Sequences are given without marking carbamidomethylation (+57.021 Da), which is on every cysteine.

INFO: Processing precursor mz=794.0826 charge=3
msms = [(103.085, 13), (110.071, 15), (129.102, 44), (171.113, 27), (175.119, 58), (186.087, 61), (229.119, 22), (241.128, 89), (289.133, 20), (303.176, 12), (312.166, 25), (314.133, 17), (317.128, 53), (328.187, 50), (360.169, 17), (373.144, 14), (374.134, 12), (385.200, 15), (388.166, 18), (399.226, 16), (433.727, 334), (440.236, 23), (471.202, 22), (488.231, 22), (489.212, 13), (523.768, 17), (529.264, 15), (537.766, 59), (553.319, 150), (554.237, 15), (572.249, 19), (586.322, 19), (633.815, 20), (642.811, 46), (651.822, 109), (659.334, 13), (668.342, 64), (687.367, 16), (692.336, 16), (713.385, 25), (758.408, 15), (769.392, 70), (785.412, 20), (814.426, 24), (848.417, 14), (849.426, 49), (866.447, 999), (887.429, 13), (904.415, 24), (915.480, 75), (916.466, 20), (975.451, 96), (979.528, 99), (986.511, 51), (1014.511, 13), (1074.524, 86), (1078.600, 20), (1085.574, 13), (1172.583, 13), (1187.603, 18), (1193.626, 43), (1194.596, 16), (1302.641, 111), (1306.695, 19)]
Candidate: AGGMATTGKEAVLDVIPTDIHQR [99%]
Mods: none | Formula: C101H170N30O34S | Monoisotopic mass: 2379.2216 Da | Matched intensity: 82% | Organism: Homo sapiens | Neutral mass: 2379.226 Da
Marked peaks:
110.071 immonium H
171.113 int. AV
175.119 y1
186.087 b3
229.119 int. LD
289.133 a4
303.176 y2
314.133 int. PTD
317.128 b4
328.187 int. VLD
360.169 a5
385.200 y6++
388.166 b5
399.226 int. AVLD
433.727 y7++
440.236 y3
471.202 b6-H2O
488.231 b11++
489.212 b6
537.766 b12++
553.319 y4
572.249 b7-H2O
642.811 b14-H2O++
651.822 b14++
668.342 y5
692.336 int. PTDIHQ
769.392 y6
849.426 y7-NH3
866.447 y7
904.415 b10
975.451 b11
979.528 y8
1074.524 b12
1078.600 y9
1187.603 b13
1193.626 y10
1302.641 b14
1306.695 y11

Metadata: The material is from Homo sapiens. Conditions of this sample: run type: fraction series; material: kidney cortex biopsy, pooled; fraction: gel slice 05. Digestion protease: trypsin. Instrument of acquisition: Q Exactive HF.